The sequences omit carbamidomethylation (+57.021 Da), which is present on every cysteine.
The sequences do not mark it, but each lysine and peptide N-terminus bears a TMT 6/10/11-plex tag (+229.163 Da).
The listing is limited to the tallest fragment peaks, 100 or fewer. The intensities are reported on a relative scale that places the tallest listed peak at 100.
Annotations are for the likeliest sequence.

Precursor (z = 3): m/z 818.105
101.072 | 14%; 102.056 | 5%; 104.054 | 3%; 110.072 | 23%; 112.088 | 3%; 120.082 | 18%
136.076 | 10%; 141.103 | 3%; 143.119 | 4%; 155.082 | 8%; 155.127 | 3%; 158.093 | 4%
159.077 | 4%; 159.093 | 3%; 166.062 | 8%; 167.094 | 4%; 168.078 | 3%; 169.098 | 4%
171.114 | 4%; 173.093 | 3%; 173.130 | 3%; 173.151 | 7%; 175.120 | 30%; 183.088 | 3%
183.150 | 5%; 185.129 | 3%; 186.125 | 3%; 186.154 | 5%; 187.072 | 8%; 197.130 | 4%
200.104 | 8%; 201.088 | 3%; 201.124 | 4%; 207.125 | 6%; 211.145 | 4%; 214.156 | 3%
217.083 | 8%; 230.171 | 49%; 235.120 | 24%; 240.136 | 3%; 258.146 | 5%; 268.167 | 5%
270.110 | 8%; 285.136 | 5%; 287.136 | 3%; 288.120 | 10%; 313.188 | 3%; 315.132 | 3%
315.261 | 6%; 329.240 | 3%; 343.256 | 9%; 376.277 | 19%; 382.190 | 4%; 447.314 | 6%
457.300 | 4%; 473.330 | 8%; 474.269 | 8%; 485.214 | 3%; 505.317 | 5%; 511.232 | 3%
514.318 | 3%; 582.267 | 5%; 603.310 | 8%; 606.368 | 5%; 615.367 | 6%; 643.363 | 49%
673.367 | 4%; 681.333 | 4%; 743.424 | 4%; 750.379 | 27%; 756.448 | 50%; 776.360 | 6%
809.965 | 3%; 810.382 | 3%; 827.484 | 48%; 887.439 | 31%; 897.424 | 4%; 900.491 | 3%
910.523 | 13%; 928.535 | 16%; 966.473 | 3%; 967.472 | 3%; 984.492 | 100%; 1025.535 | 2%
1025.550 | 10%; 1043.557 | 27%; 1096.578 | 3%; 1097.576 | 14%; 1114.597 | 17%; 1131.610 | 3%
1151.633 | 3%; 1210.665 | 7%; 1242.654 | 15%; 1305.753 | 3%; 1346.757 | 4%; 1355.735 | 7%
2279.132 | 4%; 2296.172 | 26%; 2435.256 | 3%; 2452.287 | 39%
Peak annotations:
175.120 → y1 +R
474.269 → y4 +AVE
603.310 → y5 +E
750.379 → y6 +F
887.439 → y7 +H
984.492 → y8 +P
1097.576 → y9 +L
1210.665 → y10 +L
343.256 → b1 +I
457.300 → b2 +N
514.318 → b3 +G
643.363 → b4 +E
756.448 → b5 +I
827.484 → b6 +A
928.535 → b7 +T
1043.557 → b8 +D
1114.597 → b9 +A
1242.654 → b10 +Q
1355.735 → b11 +L
1025.550 → b17 2+
158.093 → y1-NH3
287.136 → y2-NH3
966.473 → y8-H2O
967.472 → y8-NH3
910.523 → b7-H2O
1096.578 → b9-H2O
315.261 → a1
615.367 → a4
143.119 → internal-AV-CO
155.082 → internal-AT-H2O
159.077 → internal-GE-CO
171.114 → internal-AV
173.093 → internal-AT
183.150 → internal-LP-CO
185.129 → internal-IA
187.072 → internal-GE
200.104 → internal-AQ
201.088 → internal-EA
207.125 → internal-PH-CO
211.145 → internal-LP
217.083 → internal-TD
235.120 → internal-PH
270.110 → internal-ATD-H2O
285.136 → internal-HF
288.120 → internal-ATD
313.188 → internal-AQL
315.132 → internal-DAQ
382.190 → internal-PHF
485.214 → internal-HFEA
511.232 → internal-PHFE
582.267 → internal-PHFEA
681.333 → internal-PHFEAV
101.072 → immonium Q
102.056 → immonium E
110.072 → immonium H
112.088 → immonium R-NH3
120.082 → immonium F
230.171 → tag ion
Best hit: INGEIATDAQLLPHFEAVER
Confidence in the match: confident
Also possible: n/a
Modified residues: only the fixed ones | Calculated mass: 2451.2961 Da | Matched intensity: 76% | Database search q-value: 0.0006 | From protein: Dihydrofolate synthase/folylpolyglutamate synthase (folC, Q0K8H9) | Measured neutral mass: 2451.293 Da | Order not shown by the fragments: V18-E19

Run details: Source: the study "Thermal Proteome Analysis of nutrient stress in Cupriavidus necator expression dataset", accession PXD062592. Sample organism: Cupriavidus necator H16. The study examines how Cupriavidus necator H16 responds to nitrogen limitation, which induces PHA bioplastic production. Cells were grown 48 h in minimal gluconate medium with full or limited ammonium. They were compared by expression proteomics and by TMT-labelled thermal proteome profiling of intact cells across a heat gradient. Experimental condition: strain: H16; material: cells. enzyme=trypsin. MS used: Q Exactive. Peaks come from MaxQuant's processed lists, in which most multiply charged fragments are given as 1+.